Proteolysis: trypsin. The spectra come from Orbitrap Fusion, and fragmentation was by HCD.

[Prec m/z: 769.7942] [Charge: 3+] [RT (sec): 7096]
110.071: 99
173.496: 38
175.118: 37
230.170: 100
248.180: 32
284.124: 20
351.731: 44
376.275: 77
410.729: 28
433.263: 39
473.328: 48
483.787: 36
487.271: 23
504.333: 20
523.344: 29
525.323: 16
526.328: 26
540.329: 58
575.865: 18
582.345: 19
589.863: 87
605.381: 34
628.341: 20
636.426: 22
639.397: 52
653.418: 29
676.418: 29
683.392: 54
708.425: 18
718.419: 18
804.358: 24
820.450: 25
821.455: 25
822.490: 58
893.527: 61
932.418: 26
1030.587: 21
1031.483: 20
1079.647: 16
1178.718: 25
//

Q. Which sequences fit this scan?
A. [TMT6plex]-YK[TMT6plex]DTIVVHAGELFK[TMT6plex] (prob. 0.99)

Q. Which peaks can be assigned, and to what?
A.
- H immonium, 110.071
- tag ion, 230.170
- y1, 376.275
- b3^2, 433.263
- b4^2, 483.787
- y2, 523.344
- b5^2, 540.329
- b6^2, 589.863
- y3, 636.426
- b7^2, 639.397
- y5, 822.490
- y6, 893.527
- y7, 1030.587
- b5, 1079.647
- b6, 1178.718

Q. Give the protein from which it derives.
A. Titin (A0A480SN35), residues 17324 to 17337 (not unique: other genes encoding it, 19).

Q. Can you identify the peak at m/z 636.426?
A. m/z 636.426 = y3; the last 3 residues (LFK), charge 1+.